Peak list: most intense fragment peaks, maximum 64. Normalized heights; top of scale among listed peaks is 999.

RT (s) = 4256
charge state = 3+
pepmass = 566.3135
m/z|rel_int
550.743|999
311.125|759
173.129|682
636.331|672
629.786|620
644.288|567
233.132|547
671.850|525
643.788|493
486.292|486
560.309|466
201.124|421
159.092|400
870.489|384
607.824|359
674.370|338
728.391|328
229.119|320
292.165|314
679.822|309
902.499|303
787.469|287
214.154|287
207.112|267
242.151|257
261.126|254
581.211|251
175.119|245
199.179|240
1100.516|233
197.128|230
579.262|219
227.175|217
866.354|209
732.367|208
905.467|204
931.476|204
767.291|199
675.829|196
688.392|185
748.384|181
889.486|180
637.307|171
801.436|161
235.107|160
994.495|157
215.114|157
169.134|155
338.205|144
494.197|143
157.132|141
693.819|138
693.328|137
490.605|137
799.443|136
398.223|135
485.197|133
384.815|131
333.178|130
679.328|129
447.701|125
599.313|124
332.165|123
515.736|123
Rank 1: QLLAGPNTDLEELRK, probability 99%
Modifications: none
Theoretical neutral mass: 1695.9155 Da
Backbone bonds with an ion: 7 of 14
Source protein: TBC1 domain family member 22A isoform X2 (Tbc1d22a, A0A8C2N1H8)
Taxon: Cricetulus griseus
Order not fixed by the main ion series: Q1-L2, P6-T8, E11-K15
Peaks accounted for: y5 at 674.370, y6 at 787.469, y7 at 902.499, y10 2+ at 607.824, y11 2+ at 636.331, y12 2+ at 671.850, y13 2+ at 728.391, b2 at 242.151, y10-NH3 2+ at 599.313, b3-NH3 at 338.205, a2 at 214.154, p-H2O 3+ at 560.309

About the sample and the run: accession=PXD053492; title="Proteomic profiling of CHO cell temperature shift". The sample derives from Cricetulus griseus. Experimental condition: strain: CHO-K1 (monoclonal antibody producing); material: cells; medium: SFM-II; treatment: temperature shift to 31 °C. Proteins were digested with trypsin. Mass spectrometer Orbitrap Eclipse, fragmentation HCD.